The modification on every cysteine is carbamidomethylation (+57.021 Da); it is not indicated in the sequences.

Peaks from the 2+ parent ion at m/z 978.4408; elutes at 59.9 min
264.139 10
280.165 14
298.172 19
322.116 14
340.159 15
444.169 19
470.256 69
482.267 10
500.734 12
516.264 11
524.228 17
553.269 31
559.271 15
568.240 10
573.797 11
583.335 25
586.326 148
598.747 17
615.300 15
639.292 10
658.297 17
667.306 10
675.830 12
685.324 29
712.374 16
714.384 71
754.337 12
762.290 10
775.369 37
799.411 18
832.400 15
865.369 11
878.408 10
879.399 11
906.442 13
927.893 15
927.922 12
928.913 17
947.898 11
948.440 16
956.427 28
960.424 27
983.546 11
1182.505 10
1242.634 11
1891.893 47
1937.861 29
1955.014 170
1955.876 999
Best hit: TPVSWNFTTM[Oxidation]PSEEWK
ID confidence: fairly confident, 90%
Modified residues: oxidation on M10
Molecular formula: C89H126N20O28S
Calculated mass: 1954.8771 Da
Backbone bonds with an ion: 6 of 15
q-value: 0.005
Precursor neutral mass: 1954.867 Da
Fragment matches: 775.369 y6 | 879.399 y14^2 | 927.922 y15^2 | 298.172 b3 | 685.324 b6 | 832.400 b7 | 280.165 b3-H2O | 553.269 b5-H2O | 1955.876 precursor

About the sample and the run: Proteins were proteolysed with trypsin.